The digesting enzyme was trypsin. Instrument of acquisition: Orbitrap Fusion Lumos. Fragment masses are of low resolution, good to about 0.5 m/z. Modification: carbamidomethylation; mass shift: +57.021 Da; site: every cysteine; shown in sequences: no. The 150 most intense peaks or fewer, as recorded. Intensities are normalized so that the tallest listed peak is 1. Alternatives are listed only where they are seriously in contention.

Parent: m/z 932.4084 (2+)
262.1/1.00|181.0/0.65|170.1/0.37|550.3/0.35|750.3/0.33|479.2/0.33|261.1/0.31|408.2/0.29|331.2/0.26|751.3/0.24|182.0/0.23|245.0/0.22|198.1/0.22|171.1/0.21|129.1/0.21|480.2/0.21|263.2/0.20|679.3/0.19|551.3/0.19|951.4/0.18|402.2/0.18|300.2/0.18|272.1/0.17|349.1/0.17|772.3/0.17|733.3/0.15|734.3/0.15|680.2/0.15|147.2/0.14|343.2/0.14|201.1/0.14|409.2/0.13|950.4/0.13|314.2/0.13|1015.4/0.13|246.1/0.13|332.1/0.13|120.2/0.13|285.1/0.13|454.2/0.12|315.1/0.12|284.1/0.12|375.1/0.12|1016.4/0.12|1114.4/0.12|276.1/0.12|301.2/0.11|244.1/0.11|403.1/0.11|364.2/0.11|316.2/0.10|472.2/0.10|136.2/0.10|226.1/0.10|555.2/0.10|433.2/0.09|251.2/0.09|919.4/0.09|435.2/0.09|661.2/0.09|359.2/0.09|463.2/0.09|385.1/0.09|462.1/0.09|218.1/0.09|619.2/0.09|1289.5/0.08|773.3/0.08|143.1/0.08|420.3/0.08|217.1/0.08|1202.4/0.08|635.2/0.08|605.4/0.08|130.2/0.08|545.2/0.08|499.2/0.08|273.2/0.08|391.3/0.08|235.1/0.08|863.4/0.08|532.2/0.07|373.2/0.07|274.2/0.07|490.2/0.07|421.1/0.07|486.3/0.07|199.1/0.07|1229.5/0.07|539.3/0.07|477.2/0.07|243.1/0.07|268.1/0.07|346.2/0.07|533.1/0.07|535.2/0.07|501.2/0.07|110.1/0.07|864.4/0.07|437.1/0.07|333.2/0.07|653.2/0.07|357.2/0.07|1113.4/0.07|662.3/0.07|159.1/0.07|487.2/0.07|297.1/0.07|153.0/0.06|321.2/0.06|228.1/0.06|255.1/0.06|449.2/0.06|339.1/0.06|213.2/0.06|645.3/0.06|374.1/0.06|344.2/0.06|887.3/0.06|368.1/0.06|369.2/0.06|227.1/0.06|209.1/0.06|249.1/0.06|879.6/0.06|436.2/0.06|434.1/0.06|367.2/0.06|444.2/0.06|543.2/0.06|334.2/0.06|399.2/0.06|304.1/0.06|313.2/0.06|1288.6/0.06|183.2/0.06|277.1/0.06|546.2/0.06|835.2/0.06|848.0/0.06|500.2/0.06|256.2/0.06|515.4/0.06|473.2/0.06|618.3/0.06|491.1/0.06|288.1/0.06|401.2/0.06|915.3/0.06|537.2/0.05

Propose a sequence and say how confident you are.
- NM[Oxidation]SADTDYSIAEAAFNK (confidence 0.99)

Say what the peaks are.
262.1 b2
550.3 y5
750.3 y7
479.2 y4
261.1 y2
408.2 y3
331.2 b3-H2O
245.0 b2-NH3
129.1 y1-H2O
679.3 y6
402.2 b4-H2O
349.1 b3
733.3 y7-NH3 or b7-H2O
147.2 y1
950.4 y9
1114.4 b10
244.1 b2-H2O or y2-NH3
136.2 immonium Y
619.2 b6-NH3
420.3 b4
863.4 y8
243.1 y2-H2O
535.2 b5
1113.4 y10
321.2 a3
618.3 b6-H2O

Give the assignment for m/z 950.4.
The ion y9 accounts for m/z 950.4: the last 9 residues (SIAEAAFNK), charge 1+.

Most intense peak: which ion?
Peak at m/z 262.1, assigned b2: the first 2 residues (NM), charge 1+.

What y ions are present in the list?
y1, y2, y3, y4, y5, y6, y7, y8, y9 and y10.